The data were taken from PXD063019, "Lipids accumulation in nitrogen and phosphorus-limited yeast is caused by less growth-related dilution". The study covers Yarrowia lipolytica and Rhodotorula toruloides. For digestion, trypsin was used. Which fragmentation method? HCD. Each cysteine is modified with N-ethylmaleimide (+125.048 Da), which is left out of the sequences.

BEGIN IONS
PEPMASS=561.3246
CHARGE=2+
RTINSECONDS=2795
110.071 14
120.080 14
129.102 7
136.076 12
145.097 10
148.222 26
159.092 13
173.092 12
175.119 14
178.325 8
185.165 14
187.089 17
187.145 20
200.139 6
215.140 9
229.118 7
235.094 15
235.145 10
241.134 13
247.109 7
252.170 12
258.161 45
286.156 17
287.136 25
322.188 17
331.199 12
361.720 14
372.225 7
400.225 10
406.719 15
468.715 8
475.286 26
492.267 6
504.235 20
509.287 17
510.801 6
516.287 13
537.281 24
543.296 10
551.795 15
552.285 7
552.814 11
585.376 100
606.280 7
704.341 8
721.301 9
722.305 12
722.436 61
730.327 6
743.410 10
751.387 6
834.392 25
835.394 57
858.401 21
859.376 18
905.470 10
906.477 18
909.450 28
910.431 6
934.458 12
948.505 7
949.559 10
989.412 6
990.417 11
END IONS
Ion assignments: y1 +R 175.119, y5 585.376, y6 +H 722.436, y6 2+ 361.720, y8 +NI 949.559, y8 2+ 475.286, y9 2+ +A 510.801, b2 +TA 173.092, b3 +N 287.136, b4 +I 400.225, b5 +H 537.281, b7-NH3 704.341, a2 145.097, a4 372.225, a5 509.287, precursor-NH3 2+ 552.814, imm H 110.071
Peptide: TANIHPSILR
Estimated confidence: near certain, 99%
Other contenders: none found
PTMs: none
Monoisotopic mass: 1120.6353 Da
Cleavages seen: 6 of 9
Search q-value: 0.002
Order not fixed by the main ion series: P6-L9